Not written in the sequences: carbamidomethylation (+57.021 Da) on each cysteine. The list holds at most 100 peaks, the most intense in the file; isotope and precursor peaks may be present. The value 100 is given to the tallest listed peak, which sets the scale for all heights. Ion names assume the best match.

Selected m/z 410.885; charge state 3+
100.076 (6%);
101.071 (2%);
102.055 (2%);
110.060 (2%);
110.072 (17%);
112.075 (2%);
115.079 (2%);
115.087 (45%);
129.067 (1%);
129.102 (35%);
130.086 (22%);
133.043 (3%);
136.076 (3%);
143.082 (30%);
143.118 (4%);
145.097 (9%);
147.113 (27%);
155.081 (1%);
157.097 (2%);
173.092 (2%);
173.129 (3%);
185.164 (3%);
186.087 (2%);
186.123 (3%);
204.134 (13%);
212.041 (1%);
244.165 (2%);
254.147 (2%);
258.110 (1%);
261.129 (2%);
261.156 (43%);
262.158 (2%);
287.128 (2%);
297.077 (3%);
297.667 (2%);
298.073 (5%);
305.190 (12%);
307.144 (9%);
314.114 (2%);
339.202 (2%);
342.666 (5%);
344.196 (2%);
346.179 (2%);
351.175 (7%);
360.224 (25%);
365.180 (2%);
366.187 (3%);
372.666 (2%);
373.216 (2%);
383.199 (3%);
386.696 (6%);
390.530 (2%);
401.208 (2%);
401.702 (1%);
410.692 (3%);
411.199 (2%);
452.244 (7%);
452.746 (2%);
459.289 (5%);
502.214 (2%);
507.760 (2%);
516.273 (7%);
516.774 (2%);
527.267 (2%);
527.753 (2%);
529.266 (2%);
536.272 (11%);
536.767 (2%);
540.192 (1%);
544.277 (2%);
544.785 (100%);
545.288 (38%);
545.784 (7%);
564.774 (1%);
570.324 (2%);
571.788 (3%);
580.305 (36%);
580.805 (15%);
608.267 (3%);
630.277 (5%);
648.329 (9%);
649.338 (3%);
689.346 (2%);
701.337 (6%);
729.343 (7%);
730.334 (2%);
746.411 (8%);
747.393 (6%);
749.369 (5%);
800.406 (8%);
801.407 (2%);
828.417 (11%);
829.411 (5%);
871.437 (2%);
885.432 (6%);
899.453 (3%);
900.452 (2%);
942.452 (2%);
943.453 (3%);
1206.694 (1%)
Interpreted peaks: 101.07 -> imm Q; 115.09 -> a2; 129.07 -> int(AG); 129.10 -> y1-H2O; 130.09 -> y1-NH3; 133.04 -> imm C(cam); 143.08 -> b2; 147.11 -> y1; 157.10 -> int(VG); 186.09 -> int(GQ); 186.12 -> y2-H2O; 204.13 -> y2; 261.16 -> y3; 262.16 -> y3 isotope; 360.22 -> y4; 452.24 -> y8++; 452.75 -> y8++ isotope; 459.29 -> y5; 507.76 -> y9-NH3++; 516.27 -> y9++; 516.77 -> y9++ isotope; 536.27 -> y10-NH3++; 544.79 -> y10++; 545.29 -> y10++ isotope; 545.78 -> y10++ 2nd isotope; 570.32 -> y6-NH3; 571.79 -> y11-NH3++; 580.31 -> y11++; 580.81 -> y11++ isotope
Suggested sequence: AAGQRCQVVGGK [confident]
Formula: C49H87N19O16S
Theoretical neutral mass: 1229.6299 Da
Matched intensity: 66%
From protein: IgGFc-binding protein (FCGBP, Q9Y6R7)
Protein's organism: Homo sapiens
Precursor neutral mass: 1229.633 Da
Stretches of unproven order: R5-Q7

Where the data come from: Species: Homo sapiens. Recorded for this sample: material: colorectal tissue, microdissected cells (FFPE); clinical group: normal mucosa. Fragmentation technique: HCD.